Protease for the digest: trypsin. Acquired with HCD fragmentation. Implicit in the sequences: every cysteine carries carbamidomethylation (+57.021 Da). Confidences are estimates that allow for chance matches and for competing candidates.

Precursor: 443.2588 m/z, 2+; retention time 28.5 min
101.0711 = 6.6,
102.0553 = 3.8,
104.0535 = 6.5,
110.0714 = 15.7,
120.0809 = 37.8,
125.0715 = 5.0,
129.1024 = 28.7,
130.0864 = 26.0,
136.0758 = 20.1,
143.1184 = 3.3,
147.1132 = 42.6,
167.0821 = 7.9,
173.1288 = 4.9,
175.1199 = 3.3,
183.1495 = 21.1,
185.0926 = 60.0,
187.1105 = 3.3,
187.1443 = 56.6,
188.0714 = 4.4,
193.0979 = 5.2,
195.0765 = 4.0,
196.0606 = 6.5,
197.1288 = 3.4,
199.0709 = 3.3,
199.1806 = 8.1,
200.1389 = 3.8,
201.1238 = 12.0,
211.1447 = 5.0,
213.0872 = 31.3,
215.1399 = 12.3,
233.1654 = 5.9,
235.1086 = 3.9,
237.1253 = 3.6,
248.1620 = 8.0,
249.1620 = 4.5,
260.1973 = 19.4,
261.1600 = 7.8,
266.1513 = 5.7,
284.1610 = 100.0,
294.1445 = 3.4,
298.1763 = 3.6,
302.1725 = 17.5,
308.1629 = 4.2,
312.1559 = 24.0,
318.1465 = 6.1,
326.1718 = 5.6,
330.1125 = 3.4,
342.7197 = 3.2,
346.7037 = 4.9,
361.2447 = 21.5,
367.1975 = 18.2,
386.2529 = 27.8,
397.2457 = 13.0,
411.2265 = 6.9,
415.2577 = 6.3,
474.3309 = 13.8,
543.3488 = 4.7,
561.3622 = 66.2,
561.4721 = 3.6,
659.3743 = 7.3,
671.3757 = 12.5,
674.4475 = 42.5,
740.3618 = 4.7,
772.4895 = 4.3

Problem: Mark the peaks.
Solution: y1 = 147.1132; y2 = 248.1620; y3 = 411.2265; y5 = 671.3757; b2 = 215.1399; y1-18 = 129.1024; y1-17 = 130.0864; b2-18 = 197.1288; a2 = 187.1443; imm(F) = 120.0809; imm(Y) = 136.0758

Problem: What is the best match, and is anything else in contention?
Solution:
  TILFYTK (0.85)

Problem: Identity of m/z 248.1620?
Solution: m/z 248.1620 corresponds to y2, i.e. the last 2 residues (TK), charge 1+.